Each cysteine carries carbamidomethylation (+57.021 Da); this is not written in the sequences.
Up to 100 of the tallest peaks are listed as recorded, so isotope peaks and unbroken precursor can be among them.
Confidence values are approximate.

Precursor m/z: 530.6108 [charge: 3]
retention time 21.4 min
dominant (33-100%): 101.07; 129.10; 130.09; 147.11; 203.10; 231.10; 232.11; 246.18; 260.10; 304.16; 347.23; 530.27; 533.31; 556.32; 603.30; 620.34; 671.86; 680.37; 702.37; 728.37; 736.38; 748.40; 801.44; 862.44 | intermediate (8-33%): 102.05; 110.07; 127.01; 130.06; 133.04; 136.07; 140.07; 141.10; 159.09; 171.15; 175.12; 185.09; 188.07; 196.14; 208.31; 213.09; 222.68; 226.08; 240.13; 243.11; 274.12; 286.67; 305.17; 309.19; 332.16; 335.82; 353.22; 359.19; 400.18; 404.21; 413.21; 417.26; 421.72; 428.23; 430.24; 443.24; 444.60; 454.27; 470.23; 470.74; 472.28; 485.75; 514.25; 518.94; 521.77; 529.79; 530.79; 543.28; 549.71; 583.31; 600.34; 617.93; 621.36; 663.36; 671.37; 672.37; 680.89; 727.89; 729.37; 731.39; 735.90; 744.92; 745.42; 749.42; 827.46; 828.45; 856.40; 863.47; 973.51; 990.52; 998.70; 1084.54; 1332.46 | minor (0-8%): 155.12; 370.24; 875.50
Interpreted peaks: [(147.11, "y1 +K"), (246.18, "y2 +V"), (347.23, "y3 +T"), (533.31, "y4 +W"), (620.34, "y5 +S"), (748.40, "y6 +Q"), (862.44, "y7 +N"), (680.37, "y11^2+"), (231.10, "b2 +TE"), (359.19, "b3 +K"), (472.28, "b4 +L"), (600.34, "b5 +Q"), (421.72, "b7^2+ +QN"), (485.75, "b8^2+ +Q"), (129.10, "y1-H2O"), (130.09, "y1-NH3"), (603.30, "y5-NH3"), (671.37, "y11-H2O^2+"), (671.86, "y11-NH3^2+"), (735.90, "y12-H2O^2+"), (736.38, "y12-NH3^2+"), (213.09, "b2-H2O"), (454.27, "b4-H2O"), (583.31, "b5-NH3"), (413.21, "b7-NH3^2+"), (203.10, "a2"), (370.24, "int(KLQ)"), (101.07, "imm(Q)"), (102.05, "imm(E)"), (159.09, "imm(W)")]
Best hit: TEKLQQNQSWTVK (secure, 99%)
Formula: C69H112N20O23
Protein: F-box only protein 50 (NCCRP1, Q6ZVX7)
Position in protein: 143-155
Protein's organism: Homo sapiens
Measured neutral mass: 1588.811 Da
Order taken from the database: T1-E2

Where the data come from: Source species: Homo sapiens. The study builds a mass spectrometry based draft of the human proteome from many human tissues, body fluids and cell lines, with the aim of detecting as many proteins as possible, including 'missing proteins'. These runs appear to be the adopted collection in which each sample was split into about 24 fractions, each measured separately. Enzyme: trypsin. Method used for fragmentation: HCD.